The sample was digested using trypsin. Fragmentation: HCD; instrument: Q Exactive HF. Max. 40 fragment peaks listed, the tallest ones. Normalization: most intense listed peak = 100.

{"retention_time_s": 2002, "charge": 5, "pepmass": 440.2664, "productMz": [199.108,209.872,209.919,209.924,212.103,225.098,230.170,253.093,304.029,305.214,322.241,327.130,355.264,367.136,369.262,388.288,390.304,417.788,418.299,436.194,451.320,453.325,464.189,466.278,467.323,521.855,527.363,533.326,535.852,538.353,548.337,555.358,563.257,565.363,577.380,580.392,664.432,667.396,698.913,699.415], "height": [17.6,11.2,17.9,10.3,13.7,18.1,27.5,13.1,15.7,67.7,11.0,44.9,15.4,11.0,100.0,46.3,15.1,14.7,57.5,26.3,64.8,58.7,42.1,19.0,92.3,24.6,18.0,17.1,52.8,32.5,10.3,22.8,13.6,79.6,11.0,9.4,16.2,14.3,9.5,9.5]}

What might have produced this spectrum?
[TMTpro]-K[TMTpro]PVHPNDHVNK[TMTpro]
How sure: 0.99

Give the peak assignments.
tag ion = 305.21; internal PND = 327.13; internal NDH = 367.14; b1++ = 369.26; b2++ = 417.79; y1 = 451.32; internal HPND = 464.19; b7+++ = 466.28; b3++ = 467.32; b4++ = 535.85; y2-NH3 = 548.34; internal PNDHV = 563.26; y2 = 565.36; y3 = 664.43; b7++ = 698.91; b7++ M+1 = 699.42